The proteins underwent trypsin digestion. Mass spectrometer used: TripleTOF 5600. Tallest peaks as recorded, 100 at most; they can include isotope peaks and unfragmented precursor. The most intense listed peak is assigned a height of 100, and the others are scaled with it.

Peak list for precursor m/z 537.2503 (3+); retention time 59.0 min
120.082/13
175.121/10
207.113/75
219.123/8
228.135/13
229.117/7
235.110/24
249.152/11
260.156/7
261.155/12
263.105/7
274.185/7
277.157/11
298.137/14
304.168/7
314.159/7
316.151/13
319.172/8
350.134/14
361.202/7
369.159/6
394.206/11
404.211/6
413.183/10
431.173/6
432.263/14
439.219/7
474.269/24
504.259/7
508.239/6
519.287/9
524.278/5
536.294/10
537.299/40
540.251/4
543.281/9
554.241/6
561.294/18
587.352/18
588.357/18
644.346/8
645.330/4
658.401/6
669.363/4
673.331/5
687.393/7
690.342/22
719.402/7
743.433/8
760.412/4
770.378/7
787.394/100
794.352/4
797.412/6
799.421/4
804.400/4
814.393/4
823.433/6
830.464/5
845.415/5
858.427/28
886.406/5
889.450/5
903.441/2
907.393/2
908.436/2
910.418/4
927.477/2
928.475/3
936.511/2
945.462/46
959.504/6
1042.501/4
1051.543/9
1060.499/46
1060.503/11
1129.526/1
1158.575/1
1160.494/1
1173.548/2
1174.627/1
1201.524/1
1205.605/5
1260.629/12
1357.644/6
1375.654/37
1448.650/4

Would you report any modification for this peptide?
None to report.

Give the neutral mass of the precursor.
1608.729 Da = 3 × (m/z − 1.00728).

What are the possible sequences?
SFDSIDSAPEEKER (confident)

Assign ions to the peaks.
120.08 Imm-F, 175.12 y1, 207.11 a2, 235.11 b2, 263.11 internal-FD, 304.17 y2, 316.15 internal-DSI, 350.13 b3, 394.21 y6^2, 432.26 y3, 543.28 y4-H2O, 561.29 y4, 673.33 y5-NH3, 690.34 y5, 770.38 y6-NH3, 787.39 y6, 858.43 y7, 927.48 y8-H2O, 945.46 y8, 1042.50 y9-H2O, 1060.50 y9, 1160.49 b11-H2O, 1260.63 y11, 1357.64 y12-H2O, 1375.65 y12

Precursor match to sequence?
m/z (calc) = 537.2495; error = +1.4 ppm.

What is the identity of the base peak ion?
m/z 787.394 represents y6, namely the last 6 residues (PEEKER), charge 1+.

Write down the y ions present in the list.
y1, y2, y3, y4, y5, y6, y7, y8, y9, y11 and y12.

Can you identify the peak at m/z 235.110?
The peak at m/z 235.110 is assigned to b2, which represents the first 2 residues (SF), charge 1+.